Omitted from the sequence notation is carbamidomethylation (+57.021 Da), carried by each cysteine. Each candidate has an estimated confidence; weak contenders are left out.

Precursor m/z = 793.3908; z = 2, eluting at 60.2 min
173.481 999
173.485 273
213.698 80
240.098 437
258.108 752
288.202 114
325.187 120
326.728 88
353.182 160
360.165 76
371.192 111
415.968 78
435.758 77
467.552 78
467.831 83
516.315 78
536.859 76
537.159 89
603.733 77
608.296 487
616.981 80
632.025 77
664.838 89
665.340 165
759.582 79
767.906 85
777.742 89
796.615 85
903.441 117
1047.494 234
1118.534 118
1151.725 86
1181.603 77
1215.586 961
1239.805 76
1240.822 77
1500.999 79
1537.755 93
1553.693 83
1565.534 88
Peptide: EQIPAGSEEEVEIR (confidence 99%)
Mods: none
Monoisotopic mass: 1584.7631 Da
Explained intensity: 51%
Species: Chlamydomonas reinhardtii
Measured neutral mass: 1584.767 Da
Residues whose order the peaks leave open: E1-Q2, G6-S7, V11-E12, I13-R14
Annotated peaks:
y11+: 1215.59
b2+: 258.11
y11++: 608.30
b2-H2O+: 240.10
y9+: 1047.49
b3-H2O+: 353.18
y10+: 1118.53
y7+: 903.44
y2+: 288.20
b3+: 371.19
y12++: 664.84
y4+: 516.32

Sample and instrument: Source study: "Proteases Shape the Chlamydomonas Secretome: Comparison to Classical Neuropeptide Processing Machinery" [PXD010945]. The analysed material came from Chlamydomonas reinhardtii. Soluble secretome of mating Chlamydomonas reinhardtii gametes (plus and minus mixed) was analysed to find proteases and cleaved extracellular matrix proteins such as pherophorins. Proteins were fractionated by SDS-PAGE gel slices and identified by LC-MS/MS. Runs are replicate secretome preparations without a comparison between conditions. Sample details: material: soluble secretome of mating gametes; extract: SDS-PAGE gel slice, tryptic digest. Protease: trypsin. Acquisition: HCD on Orbitrap Fusion.